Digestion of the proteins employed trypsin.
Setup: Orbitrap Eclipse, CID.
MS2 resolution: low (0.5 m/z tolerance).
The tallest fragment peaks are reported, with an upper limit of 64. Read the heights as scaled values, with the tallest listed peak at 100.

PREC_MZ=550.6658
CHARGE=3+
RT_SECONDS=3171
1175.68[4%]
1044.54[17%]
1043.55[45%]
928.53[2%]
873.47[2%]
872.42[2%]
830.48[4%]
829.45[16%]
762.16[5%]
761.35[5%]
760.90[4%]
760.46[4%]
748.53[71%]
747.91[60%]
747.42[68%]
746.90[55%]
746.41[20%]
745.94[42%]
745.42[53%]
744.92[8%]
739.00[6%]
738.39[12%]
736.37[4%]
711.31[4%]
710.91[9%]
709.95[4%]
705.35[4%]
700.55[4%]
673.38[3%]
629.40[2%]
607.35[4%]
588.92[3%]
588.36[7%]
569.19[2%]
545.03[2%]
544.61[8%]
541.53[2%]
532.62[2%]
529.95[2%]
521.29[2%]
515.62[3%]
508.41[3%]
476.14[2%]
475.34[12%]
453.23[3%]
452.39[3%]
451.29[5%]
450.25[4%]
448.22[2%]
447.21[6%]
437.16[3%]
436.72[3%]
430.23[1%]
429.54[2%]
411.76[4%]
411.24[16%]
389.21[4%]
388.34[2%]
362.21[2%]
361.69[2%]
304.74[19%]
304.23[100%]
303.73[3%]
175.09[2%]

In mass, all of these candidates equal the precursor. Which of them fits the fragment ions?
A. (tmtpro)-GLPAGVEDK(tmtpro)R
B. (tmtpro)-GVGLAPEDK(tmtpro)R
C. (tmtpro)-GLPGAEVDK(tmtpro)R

C, that is, (tmtpro)-GLPGAEVDK(tmtpro)R.

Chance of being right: 99%
Fragment assignments:
304.23  y(2)²⁺
362.21  b(1)
411.24  y(4)²⁺
447.21  a(2)
475.34  b(2)
476.14  b(2) iso1
544.61  parent-H2O³⁺
588.36  y(8)²⁺
607.35  y(2)
629.40  b(4)
700.55  b(5)
705.35  y(3)-NH3
738.39  b(9)²⁺
829.45  b(6)
830.48  b(6) iso1
928.53  b(7)
1043.55  b(8)
1044.54  b(8) iso1
1175.68  y(8)